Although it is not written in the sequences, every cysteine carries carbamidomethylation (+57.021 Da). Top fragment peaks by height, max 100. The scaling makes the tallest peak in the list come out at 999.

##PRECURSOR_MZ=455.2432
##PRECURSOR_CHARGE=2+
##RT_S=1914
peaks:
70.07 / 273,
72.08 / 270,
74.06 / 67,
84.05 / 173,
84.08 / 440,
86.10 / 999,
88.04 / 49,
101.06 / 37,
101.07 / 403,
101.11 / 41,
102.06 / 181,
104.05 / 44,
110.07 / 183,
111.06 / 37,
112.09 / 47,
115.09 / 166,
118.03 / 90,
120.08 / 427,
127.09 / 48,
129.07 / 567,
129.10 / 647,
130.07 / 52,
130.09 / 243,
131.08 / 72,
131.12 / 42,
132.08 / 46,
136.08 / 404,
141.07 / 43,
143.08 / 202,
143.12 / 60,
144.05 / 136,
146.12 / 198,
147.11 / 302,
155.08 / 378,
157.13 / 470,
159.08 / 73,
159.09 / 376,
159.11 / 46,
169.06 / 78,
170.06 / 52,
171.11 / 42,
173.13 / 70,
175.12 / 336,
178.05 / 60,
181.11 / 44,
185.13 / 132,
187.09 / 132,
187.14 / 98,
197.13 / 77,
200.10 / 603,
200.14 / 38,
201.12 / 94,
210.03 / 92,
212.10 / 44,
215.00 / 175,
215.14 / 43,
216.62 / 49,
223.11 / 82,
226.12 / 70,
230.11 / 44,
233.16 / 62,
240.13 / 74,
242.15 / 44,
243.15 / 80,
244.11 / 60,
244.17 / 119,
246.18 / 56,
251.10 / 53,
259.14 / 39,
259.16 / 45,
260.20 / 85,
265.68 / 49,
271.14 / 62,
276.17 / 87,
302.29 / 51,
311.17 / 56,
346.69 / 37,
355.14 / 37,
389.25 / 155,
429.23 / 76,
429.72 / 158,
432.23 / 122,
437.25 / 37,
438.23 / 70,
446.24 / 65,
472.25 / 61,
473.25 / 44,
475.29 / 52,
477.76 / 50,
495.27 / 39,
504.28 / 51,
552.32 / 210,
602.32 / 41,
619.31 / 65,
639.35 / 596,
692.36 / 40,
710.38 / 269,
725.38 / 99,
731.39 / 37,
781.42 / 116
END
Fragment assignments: y1 +R (175.12); y2 +T (276.17); y3 +L (389.25); y4 +Y (552.32); y5 +S (639.35); y6 +A (710.38); y7 +A (781.42); b2 +GA (129.07); b3 +A (200.10); b4 +A (271.14); y5-H2O++ (311.17); y6-H2O++ (346.69); b2-H2O (111.06); a2 (101.07); a4 (243.15); p-H2O++ (446.24); internal-AAS-H2O (212.10); internal-AAS (230.11); imm. T (74.06); imm. L/I (86.10); imm. R-NH3 (112.09); imm. Y (136.08)
Sequence: GAAASYLTR
Certainty: 99%
Alternative assignments: none close
Mods: none; Elemental formula: C39H64N12O13; Calculated monoisotopic mass: 908.4716 Da; Precursor mass error: +0.3 ppm; Matched intensity: 37%; Cleavages seen: 7 of 8; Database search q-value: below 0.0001; Protein: Pescadillo homolog (Esi_0088_0044, D7G8B4); Measured neutral mass: 908.472 Da

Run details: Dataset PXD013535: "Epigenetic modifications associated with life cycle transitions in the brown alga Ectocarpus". The biological source of the sample is Ectocarpus siliculosus. The digestion used trypsin. Fragment spectra were generated by HCD and measured on Q Exactive HF-X.